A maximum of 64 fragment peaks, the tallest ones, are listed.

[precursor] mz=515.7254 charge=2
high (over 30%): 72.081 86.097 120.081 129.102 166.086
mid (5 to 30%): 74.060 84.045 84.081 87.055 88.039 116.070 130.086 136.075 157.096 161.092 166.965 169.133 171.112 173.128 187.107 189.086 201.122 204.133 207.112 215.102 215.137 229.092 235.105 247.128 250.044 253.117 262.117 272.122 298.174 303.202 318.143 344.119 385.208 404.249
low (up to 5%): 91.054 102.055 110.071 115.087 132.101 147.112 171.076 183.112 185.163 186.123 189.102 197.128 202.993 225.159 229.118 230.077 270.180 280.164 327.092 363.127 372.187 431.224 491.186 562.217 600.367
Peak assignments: y(1) +F = 166.086; y(2) +S = 253.117; b(2) +TS = 189.086; y(2)-H2O = 235.105; b(2)-H2O = 171.076; b(3)-H2O = 318.143; a(1) = 74.060; a(2) = 161.092; VS internal = 187.107; DV internal = 215.102; NN internal = 229.092; ND internal = 230.077; FN internal = 262.117; NND internal = 344.119; FNND internal = 491.186; imm(V) = 72.081; imm(N) = 87.055; imm(D) = 88.039; imm(F) = 120.081
Likeliest peptide: TSFNNDVSF (25%)
Measured neutral mass: 1029.436 Da

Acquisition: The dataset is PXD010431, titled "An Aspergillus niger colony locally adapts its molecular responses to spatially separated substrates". Sample from Aspergillus niger. Recorded for this sample: extract: tryptic peptides. Digested with trypsin. MS used: Q Exactive.